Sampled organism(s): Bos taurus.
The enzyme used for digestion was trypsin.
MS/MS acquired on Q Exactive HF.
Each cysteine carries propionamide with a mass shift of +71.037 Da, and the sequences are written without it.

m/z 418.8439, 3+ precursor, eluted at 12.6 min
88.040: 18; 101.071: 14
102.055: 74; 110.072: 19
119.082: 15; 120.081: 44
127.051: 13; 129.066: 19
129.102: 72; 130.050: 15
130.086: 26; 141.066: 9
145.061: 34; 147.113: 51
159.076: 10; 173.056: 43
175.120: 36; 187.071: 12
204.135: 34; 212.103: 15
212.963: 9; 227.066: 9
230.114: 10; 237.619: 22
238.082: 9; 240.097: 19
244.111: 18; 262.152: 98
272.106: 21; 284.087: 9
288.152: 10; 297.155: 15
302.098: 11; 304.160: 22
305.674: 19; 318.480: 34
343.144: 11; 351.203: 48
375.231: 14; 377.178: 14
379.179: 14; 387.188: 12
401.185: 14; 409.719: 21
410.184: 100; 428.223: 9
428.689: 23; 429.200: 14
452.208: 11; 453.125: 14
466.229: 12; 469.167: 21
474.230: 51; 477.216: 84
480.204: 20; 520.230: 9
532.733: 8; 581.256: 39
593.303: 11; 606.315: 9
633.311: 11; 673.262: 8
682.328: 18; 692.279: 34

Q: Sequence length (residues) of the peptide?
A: It has 11 residues.

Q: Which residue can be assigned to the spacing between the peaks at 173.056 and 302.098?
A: A gap of 129.042 fits glutamate (E), residue mass 129.043.

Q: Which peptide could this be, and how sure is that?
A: DGEPCAHPN(+0.98)SR
Match confidence: 99%

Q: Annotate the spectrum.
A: 88.040 = a1 | 102.055 = E immonium | 110.072 = H immonium | 145.061 = a2 | 173.056 = b2 | 175.120 = y1 | 237.619 = y4++ | 262.152 = y2 | 284.087 = b3-H2O | 302.098 = b3 | 318.480 = y8+++ | 343.144 = internal PCA | 377.178 = y3 | 428.689 = y7++ | 474.230 = y4 | 477.216 = y8++ | 480.204 = internal PCAH | 532.733 = y9-H2O++ | 682.328 = y6 | 692.279 = internal PCAHPN(+0.98)